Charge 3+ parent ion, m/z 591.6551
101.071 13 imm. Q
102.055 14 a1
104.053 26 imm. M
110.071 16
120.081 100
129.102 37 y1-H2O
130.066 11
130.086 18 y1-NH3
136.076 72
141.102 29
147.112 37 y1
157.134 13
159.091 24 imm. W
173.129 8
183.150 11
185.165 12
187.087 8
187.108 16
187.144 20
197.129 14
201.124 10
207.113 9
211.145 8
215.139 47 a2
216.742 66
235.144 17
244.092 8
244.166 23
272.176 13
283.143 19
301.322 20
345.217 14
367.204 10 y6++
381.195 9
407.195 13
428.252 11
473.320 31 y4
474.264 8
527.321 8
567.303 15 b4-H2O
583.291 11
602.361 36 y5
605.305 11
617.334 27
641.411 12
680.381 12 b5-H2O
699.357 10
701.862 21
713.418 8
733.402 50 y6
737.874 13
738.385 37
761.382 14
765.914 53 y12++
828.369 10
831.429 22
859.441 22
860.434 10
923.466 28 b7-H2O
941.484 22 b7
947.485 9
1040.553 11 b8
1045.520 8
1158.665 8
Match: EIWRIQDVMEGLRK 99%
Molecular formula: C78H129N23O22S
Precursor error: +1.8 ppm
Intensity explained: 36%
Cleavages seen: 6 of 13
From protein: Pleckstrin homology domain-containing family A member 6 (Plekha6, Q7TQG1)
Location: 725-738
Species: Mus musculus
Neutral mass: 1771.943 Da

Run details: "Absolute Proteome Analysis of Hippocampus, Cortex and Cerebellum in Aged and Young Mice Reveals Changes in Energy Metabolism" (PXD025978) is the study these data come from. The sample is from Mus musculus. Conditions of this sample: strain: C57BL/10J; extract: SDS lysate, MED FASP LysC and trypsin digest. Protease used: trypsin. The instrument was Q Exactive HF, and the fragmentation method was HCD.